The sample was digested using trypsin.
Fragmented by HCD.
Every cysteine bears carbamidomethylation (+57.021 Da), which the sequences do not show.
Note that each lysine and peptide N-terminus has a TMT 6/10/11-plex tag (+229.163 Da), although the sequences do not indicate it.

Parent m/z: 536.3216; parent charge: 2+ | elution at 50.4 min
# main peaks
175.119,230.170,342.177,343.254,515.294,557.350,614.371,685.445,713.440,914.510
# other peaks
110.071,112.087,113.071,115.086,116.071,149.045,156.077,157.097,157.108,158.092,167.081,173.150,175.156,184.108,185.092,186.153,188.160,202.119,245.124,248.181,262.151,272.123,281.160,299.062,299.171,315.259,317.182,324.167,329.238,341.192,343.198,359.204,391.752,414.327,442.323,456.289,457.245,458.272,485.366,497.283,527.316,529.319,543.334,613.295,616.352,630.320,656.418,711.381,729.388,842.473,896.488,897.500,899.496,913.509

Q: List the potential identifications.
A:
1) LVDGVPSR (99%)

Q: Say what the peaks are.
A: 175.119 = y1, 262.151 = y2, 359.204 = y3, 458.272 = y4, 515.294 = y5, 630.320 = y6, 729.388 = y7, 343.254 = b1, 442.323 = b2, 557.350 = b3, 614.371 = b4, 713.440 = b5, 157.108 = y1-H2O, 158.092 = y1-NH3, 245.124 = y2-NH3, 341.192 = y3-H2O, 342.177 = y3-NH3, 497.283 = y5-H2O, 613.295 = y6-NH3, 711.381 = y7-H2O, 315.259 = a1, 414.327 = a2, 685.445 = a5, 527.316 = parent-H2O^2, 157.097 = internal-GV, 167.081 = internal-PS-H2O, 185.092 = internal-PS, 272.123 = internal-VDG, 112.087 = imm. R-NH3, 230.170 = whole tag

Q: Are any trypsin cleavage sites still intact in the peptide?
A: None present.

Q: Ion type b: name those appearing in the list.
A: b1, b2, b3, b4 and b5.

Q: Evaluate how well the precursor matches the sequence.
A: The calculated m/z is 536.3216, so the error is 0.0 ppm.